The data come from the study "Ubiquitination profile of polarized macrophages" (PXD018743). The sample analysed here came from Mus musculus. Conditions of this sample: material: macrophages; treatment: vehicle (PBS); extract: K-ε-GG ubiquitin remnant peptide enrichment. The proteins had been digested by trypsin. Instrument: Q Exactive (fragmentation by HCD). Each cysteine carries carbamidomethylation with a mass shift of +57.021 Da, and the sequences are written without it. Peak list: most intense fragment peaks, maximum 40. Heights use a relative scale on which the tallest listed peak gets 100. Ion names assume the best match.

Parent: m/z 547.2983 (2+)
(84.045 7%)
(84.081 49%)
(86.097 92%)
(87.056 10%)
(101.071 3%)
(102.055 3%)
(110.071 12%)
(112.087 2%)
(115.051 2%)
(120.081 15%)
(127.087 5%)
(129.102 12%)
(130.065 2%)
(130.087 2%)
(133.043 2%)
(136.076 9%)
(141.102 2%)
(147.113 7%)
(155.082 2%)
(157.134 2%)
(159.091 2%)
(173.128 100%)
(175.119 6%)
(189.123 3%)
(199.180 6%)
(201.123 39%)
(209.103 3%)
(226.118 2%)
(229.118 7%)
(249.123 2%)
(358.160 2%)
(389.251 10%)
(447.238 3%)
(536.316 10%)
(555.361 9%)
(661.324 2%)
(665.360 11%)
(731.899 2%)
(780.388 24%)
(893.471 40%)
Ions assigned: Imm-E-H2O at 84.045, Imm-K-NH3 at 84.081, Imm-L/I at 86.097, Imm-E at 102.055, Imm-F at 120.081, y1-H2O at 129.102, y1-NH3 at 130.087, y1 at 147.113, a2 at 173.128, b2 at 201.123, int. LD at 229.118, int. LDE at 358.160, y2 at 389.251, y6^2 at 447.238, y3 at 536.316, y4 at 665.360, y5 at 780.388, y6 at 893.471
What it could be:
#1 SILDEFK[GG]K (confidence 99%)
PTMs: a diglycine remnant of ubiquitin on K7 | Monoisotopic mass: 1092.5815 Da | Mass error: +0.5 ppm | Share of listed intensity explained: 83% | Cleavages seen: 6 of 7 | Measured neutral mass: 1092.582 Da | Order not fixed by the main ion series: S1-I2